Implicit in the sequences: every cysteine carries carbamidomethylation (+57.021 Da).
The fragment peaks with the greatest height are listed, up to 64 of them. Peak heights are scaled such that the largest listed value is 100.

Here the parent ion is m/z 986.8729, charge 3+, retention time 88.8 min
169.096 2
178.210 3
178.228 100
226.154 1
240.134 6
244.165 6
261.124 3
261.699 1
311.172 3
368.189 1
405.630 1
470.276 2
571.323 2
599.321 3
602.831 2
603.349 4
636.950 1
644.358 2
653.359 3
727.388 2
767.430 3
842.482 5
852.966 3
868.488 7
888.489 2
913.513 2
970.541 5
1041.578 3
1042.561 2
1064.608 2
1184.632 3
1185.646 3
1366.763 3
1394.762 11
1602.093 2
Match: RLAEPTVTPVGTTAPAAAAAAAGAPAAPYVPK
Reliability: highly likely
Formula: C133H216N36O40
Calculated mass: 2957.5975 Da
Error: -0.2 ppm
Share of listed intensity explained: 36%
Order not shown by the fragments: R1-E4, P5-T8, P9-V10, G11-A14, P15-A18, P25-A27, P28-V30, P31-K32
Fragment annotation: 244.165 y2+ | 603.349 y5+ | 842.482 y8+ | 913.513 y9+ | 970.541 y10+ | 1041.578 y11+ | 470.276 b4+ | 868.488 b8+ | 1064.608 b10+ | 1394.762 b14+ | 852.966 b18++ | 888.489 b19++ | 226.154 y2-H2O+ | 602.831 b12-H2O++ | 653.359 b13-H2O++ | 1366.763 a14+ | 240.134 internal APA | 311.172 internal APAA | 599.321 internal PAAPYV

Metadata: Source organism: Arabidopsis thaliana. Recorded for this sample: strain: Col-0; method: IP-MS, 140 min gradient, Orbitrap. For digestion, trypsin was used. Note that fragmentation was by HCD.